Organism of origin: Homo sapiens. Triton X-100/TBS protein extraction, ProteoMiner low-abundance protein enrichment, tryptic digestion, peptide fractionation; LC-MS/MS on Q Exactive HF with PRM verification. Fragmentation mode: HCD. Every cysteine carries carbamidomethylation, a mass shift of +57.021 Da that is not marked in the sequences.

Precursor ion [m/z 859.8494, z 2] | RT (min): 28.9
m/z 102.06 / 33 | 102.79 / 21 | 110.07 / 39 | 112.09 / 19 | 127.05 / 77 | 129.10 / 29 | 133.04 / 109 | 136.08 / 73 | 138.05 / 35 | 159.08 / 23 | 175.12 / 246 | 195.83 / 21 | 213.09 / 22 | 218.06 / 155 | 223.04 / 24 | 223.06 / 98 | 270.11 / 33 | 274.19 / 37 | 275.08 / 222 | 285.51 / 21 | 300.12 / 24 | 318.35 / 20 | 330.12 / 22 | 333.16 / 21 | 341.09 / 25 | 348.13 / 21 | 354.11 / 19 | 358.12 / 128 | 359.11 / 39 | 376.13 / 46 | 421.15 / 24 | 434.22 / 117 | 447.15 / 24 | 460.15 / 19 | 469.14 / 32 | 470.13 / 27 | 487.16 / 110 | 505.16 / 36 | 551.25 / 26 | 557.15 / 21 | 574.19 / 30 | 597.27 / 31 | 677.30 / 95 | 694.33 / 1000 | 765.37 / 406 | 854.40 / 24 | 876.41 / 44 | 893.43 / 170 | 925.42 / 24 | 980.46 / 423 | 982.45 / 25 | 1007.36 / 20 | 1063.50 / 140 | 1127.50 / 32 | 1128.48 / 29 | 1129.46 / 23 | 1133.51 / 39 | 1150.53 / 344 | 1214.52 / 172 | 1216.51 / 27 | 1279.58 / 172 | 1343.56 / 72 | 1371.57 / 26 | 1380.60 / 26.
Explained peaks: 175.12 y1, 274.19 y2, 434.22 y3, 597.27 y4, 694.33 y5, 765.37 y6, 893.43 y7, 980.46 y8, 1127.50 y9, 1214.52 y10, 1343.56 y11, 218.06 b2, 275.08 b3, 376.13 b4, 505.16 b5, 677.30 y5-NH3, 876.41 y7-NH3, 1063.50 y9-CH4SO, 1150.53 y10-CH4SO, 358.12 b4-H2O, 487.16 b5-H2O, 574.19 b6-H2O, 1007.36 b10-H2O, 133.04 a1, 348.13 a4, 159.08 internal GT, 421.15 internal PYC, 102.06 Imm-E, 112.09 Imm-R-NH3, 136.08 Imm-Y
Best match: CGGTESM[Oxidation]SQAPYCVR
Certainty: high
Next best: none close
Modifications: oxidation on M7
Calculated monoisotopic mass: 1717.6858 Da
Cleavages seen: 13 of 14
Precursor neutral mass: 1717.684 Da
Residues whose order the peaks leave open: C1-G2